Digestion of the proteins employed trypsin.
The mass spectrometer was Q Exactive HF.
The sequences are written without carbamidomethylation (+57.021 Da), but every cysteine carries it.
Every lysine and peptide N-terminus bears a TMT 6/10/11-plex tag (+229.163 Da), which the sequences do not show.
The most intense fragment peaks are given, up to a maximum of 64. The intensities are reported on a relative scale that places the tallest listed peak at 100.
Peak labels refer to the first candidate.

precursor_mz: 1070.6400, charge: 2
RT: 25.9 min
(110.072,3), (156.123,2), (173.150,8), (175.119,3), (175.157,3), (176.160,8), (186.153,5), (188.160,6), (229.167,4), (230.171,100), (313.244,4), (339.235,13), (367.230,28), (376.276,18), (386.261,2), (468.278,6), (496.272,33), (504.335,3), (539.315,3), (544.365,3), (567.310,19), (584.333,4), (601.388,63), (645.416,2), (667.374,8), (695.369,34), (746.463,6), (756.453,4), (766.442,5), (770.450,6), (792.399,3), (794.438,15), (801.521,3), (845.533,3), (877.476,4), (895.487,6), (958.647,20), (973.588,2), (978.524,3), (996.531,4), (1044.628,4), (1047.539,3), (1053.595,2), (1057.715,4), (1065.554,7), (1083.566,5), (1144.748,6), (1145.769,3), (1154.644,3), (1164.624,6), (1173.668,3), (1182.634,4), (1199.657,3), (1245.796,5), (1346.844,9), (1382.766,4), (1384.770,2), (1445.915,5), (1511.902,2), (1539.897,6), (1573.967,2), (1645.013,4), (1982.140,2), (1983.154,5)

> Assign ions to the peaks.
376.28 y1
504.34 y2
601.39 y3
958.65 y4
1057.72 y5
1144.75 y6
1245.80 y7
1346.84 y8
1445.92 y9
1573.97 y10
1645.01 y11
367.23 b1
496.27 b2
567.31 b3
695.37 b4
794.44 b5
895.49 b6
996.53 b7
1083.57 b8
1182.63 b9
1539.90 b10
770.45 b10^2+
877.48 b6-H2O
978.52 b7-H2O
1065.55 b8-H2O
1164.62 b9-H2O
339.24 a1
468.28 a2
539.32 a3
667.37 a4
766.44 a5
1154.64 a9
1511.90 a10
544.37 int SVK
645.42 int TSVK
110.07 imm H
230.17 cleaved tag

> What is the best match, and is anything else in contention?
HEAQVTTSVKPQK, high

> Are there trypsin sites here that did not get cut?
It has none.

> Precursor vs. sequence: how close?
Taking 1070.6383 as the calculated m/z, the error equals +1.6 ppm.

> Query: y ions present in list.
y1, y2, y3, y4, y5, y6, y7, y8, y9, y10 and y11.